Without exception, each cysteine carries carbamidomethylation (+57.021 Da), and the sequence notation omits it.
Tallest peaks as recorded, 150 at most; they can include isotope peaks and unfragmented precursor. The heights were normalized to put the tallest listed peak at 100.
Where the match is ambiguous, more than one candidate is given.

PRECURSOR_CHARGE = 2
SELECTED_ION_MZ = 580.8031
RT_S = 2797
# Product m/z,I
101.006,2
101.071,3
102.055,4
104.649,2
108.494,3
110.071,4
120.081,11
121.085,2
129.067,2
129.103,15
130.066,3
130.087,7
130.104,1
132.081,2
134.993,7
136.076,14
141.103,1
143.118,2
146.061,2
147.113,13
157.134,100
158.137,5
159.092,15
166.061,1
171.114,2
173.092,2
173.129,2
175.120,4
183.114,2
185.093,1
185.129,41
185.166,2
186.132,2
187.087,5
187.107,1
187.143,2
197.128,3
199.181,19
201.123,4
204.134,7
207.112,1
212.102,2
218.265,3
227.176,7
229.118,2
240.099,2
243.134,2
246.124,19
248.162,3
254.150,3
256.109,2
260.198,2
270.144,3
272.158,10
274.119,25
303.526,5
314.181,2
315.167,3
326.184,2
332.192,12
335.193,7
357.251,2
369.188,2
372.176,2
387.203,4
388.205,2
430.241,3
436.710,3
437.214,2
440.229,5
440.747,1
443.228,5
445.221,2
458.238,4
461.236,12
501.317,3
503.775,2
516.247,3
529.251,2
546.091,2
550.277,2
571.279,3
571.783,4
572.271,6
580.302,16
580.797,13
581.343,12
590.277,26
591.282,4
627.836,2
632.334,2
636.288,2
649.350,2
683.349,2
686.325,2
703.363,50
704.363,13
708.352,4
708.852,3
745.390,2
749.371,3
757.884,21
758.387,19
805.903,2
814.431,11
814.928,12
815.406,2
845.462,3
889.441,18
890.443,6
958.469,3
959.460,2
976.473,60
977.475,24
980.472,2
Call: SIAWLEEQGK [99%]
PTMs: none
Error: +3.7 ppm
Intensity explained: 32%
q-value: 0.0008
From protein: Leucine--tRNA ligase (leuS, A0ABT6TL95)
Residues: 402-411
Precursor neutral mass: 1159.592 Da
What each peak is:
101.071  immonium Q
102.055  immonium E
129.103  y1-H2O
130.087  y1-NH3
130.104  y1-H2O 13C
147.113  y1
159.092  immonium W
173.129  a2
183.114  b2-H2O
187.107  y2-NH3
201.123  b2
204.134  y2
254.150  b3-H2O
272.158  b3
314.181  y3-H2O
315.167  y3-NH3
332.192  y3
372.176  internal LEE
436.710  y7-NH3++
437.214  y7-NH3++ 13C
440.229  b4-H2O
443.228  y4-H2O
445.221  y7++
458.238  b4
461.236  y4
572.271  y5-H2O
580.797  p++
590.277  y5
591.282  y5 13C
703.363  y6
704.363  y6 13C
889.441  y7
890.443  y7 13C

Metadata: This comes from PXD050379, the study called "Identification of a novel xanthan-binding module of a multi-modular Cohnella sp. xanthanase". This sample is of Cohnella sp. origin. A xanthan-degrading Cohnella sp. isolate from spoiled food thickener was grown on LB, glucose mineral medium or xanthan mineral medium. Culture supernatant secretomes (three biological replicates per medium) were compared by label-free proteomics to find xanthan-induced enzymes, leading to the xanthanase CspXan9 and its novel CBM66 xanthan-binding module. Conditions of this sample: strain: 56 VKM B-36720; genome: JAZDQE000000000; material: culture supernatant (secretome); extract: in-gel tryptic digest. Proteolysis: trypsin. Mass spectrometer: Q Exactive HF. Fragmentation method: HCD.